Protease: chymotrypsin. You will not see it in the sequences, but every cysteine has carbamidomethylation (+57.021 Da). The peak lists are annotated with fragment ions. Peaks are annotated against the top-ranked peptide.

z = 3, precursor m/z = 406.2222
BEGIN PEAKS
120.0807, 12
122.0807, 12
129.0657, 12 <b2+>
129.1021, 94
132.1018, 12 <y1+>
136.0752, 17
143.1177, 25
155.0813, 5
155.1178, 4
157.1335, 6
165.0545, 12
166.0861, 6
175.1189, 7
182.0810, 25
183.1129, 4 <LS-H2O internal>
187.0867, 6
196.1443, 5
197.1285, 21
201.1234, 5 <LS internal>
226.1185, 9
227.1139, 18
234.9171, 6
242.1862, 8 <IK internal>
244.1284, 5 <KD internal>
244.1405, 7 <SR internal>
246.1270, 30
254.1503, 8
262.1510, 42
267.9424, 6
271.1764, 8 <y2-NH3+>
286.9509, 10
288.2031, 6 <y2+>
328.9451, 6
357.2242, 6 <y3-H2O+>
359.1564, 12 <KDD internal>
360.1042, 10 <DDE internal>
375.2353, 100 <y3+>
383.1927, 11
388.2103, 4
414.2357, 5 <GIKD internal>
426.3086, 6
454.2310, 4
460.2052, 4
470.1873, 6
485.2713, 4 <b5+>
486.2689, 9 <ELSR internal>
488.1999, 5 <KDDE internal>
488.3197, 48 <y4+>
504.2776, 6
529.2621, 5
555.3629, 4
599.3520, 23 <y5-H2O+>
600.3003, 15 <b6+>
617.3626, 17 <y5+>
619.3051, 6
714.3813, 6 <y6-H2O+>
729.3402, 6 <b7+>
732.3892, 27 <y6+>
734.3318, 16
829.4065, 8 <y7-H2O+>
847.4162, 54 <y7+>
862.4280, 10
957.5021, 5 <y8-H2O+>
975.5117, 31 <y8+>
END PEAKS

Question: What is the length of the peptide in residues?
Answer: Peptide length = 11 residues.

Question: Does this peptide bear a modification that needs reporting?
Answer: The answer is no.

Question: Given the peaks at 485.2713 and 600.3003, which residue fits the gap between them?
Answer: Gap of 115.0290 observed, consistent with residue mass 115.0269 for aspartate (D).

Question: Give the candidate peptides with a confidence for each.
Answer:
1. AGIKDDELSRL: near certain, 99%

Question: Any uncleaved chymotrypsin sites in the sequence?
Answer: Missed cleavage count: 1; located after L8.

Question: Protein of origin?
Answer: Cytokinesis defective protein 7 (cyk-7, P34325), residues 178 to 188.